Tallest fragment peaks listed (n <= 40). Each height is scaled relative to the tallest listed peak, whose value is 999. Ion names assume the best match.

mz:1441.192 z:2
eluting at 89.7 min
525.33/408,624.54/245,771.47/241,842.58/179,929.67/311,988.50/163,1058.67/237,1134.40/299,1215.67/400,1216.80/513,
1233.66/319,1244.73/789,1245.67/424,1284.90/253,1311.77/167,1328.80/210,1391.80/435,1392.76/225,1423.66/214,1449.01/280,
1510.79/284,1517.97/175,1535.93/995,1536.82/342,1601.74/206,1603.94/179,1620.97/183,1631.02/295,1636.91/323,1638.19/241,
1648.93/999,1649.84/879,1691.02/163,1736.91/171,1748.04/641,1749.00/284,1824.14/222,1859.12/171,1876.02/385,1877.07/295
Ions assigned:
| m/z | ion |
|---|---|
| 1648.93 | y_15 |
| 1535.93 | y_14 |
| 1649.84 | y_15 iso1 |
| 1244.73 | y_11 |
| 1748.04 | y_16 |
| 1216.80 | b_11-17 |
| 1391.80 | y_12 |
| 1245.67 | y_11 iso1 |
| 525.33 | y_4 |
| 1215.67 | b_11-18 |
| 1876.02 | y_17 |
| 1536.82 | y_14 iso1 |
| 1233.66 | b_11 |
| 929.67 | y_8 |
| 1631.02 | y_15-18 |
| 1877.07 | y_17 iso1 |
| 1749.00 | y_16 iso1 |
| 1449.01 | y_13 |
| 624.54 | y_5 |
| 771.47 | y_6 |
| 1638.19 | b_15 |
| 1058.67 | y_9 |
| 1392.76 | y_12 iso1 |
| 1824.14 | b_17 |
| 1328.80 | b_12-18 |
| 1620.97 | b_15-17 |
| 842.58 | y_7 |
| 1517.97 | y_14-18 |
| 1859.12 | y_17-17 |
| 988.50 | b_9-18 |
| 1691.02 | b_16-18 |
Peptide: ENLTASNYLQVLSGFADESAFVYNTK - almost certain
Modified residues: none | Molecular formula: C129H193N31O44 | Share of listed intensity explained: 85% | Backbone bonds with an ion: 13 of 25 | Taxon: Trypanosoma brucei | Measured neutral mass: 2880.369 Da

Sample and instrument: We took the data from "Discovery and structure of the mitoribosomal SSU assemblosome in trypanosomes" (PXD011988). Organism: Trypanosoma brucei brucei TREU927. The sample: strain: TREU927; material: affinity-purified mitoribosomal small subunit assembly intermediate. Enzyme: trypsin. Instrument | LTQ Orbitrap Elite. Fragment m/z values are accurate only to about 0.5.